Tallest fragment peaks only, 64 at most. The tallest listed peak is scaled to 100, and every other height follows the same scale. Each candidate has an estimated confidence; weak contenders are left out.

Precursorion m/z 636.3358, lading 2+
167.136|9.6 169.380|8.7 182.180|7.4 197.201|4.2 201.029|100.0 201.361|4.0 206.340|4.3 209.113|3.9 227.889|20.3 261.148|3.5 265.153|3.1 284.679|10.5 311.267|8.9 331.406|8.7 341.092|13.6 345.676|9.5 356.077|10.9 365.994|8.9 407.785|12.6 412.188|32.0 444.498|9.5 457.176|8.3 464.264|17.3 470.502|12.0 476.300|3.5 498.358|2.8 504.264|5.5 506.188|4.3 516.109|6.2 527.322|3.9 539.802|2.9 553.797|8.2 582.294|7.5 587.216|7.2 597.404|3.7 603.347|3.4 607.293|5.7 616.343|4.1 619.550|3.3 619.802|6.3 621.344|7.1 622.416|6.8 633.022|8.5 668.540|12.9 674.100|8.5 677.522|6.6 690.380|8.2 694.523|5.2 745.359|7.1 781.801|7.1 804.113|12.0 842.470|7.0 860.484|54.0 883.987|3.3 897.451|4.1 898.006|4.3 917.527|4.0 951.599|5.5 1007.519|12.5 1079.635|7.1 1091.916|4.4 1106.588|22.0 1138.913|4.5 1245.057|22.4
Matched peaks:
| m/z | ion |
|---|---|
| 860.484 | b_9 |
| 412.188 | y_3 |
| 1106.588 | b_11 |
| 1007.519 | b_10 |
| 690.380 | b_7 |
| 582.294 | y_5 |
| 745.359 | y_6 |
| 842.470 | b_9-18 |
| 527.322 | b_6 |
| 265.153 | y_2 |
Possible identities: {"IGVGSLYGLM(ox)VF": "tentative, 60%"}
Measured neutral mass: 1270.657 Da

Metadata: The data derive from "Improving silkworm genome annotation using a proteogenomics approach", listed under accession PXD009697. Derived from Bombyx mori. Proteogenomic reannotation of the silkworm genome using about 9.8 million mass spectra pooled from earlier proteomics analyses of many silkworm tissues (silk glands, gonads, head, brain, endocrine glands, hemolymph, fat body, embryo) of domestic silkworm and posterior silk gland of wild silkworm. Spectra were searched to find new genes, splice variants and corrected gene models. The digestion used trypsin. Instrument for these spectra: LTQ Orbitrap.